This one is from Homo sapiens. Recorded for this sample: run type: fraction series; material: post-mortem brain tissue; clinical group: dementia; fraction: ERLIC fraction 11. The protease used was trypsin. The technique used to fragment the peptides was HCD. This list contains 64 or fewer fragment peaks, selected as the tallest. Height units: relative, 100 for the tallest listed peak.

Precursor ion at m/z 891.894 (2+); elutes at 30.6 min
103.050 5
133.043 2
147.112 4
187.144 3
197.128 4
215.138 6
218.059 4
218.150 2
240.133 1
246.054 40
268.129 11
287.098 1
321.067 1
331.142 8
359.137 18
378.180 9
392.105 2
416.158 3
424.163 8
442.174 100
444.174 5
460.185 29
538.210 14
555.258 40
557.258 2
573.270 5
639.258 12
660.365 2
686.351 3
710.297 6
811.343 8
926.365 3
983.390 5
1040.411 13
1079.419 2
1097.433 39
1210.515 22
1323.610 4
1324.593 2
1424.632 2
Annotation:
147.112	y1
218.150	y2
378.180	y3
538.210	y4
639.258	y5
710.297	y6
811.343	y7
926.365	y8
983.390	y9
1040.411	y10
1097.433	y11
1210.515	y12
573.270	b5
686.351	b6
1079.419	y11-H2O
555.258	b5-H2O
187.144	internal IT-CO
197.128	internal IT-H2O
215.138	internal IT
287.098	internal GGGD
321.067	internal C(cam)C(cam)
392.105	internal C(cam)C(cam)A
133.043	C(cam) immonium
Suggested sequence: (ac)-GC(cam)ITVIGGGDTATC(cam)C(cam)AK
How sure: very high, 99%
Intensity explained: 46%
Bond coverage: 12 of 16
From protein: Phosphoglycerate kinase 2 (PGK2, P07205)
Organism: Homo sapiens
Order not fixed by the main ion series: G1-V5